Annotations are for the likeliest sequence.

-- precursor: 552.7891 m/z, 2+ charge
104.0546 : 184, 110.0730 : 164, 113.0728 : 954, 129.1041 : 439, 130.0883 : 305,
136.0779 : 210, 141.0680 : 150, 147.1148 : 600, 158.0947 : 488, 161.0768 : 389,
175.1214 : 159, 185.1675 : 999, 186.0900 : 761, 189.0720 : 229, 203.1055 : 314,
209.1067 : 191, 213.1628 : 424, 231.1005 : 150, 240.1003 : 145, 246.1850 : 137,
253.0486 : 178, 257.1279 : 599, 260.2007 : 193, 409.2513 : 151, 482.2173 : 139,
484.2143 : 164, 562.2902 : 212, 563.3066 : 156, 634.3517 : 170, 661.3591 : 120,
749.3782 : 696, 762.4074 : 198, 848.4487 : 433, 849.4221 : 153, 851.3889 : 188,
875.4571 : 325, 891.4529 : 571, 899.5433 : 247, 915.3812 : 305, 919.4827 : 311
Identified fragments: 147.1148 -> y1 +K | 260.2007 -> y2 +I | 563.3066 -> y5 +TSD | 634.3517 -> y6 +A | 749.3782 -> y7 +D | 848.4487 -> y8 +V | 919.4827 -> y9 +A | 186.0900 -> b2 +NA | 257.1279 -> b3 +A | 129.1041 -> y1-H2O | 130.0883 -> y1-NH3 | 240.1003 -> b3-NH3 | 158.0947 -> a2
Putative peptide: NAAVDATSDIK (high, 99%)
Elemental formula: C45H77N13O19
Calculated monoisotopic mass: 1103.5459 Da
Intensity explained: 41%
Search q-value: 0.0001
Source protein: YtxH domain-containing protein (RAK27_06805, A0AAW9K207)
Location: 64-74
Measured neutral mass: 1103.564 Da
Further peaks fit a co-eluting peptide: IVETVANETK, charge 2, m/z 552.31; its peaks: 213.1628 -> b2 | 562.2902 -> y5 | 661.3591 -> y6 | 762.4074 -> y7 | 891.4529 -> y8

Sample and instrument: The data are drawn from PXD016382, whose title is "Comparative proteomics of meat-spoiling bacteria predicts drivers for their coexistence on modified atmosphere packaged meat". Experimental condition: material: bacterial cells; medium: meat simulation medium; time: exponential growth phase. Protease for the digest: trypsin. Which instrument and fragmentation? Q Exactive HF-X and HCD.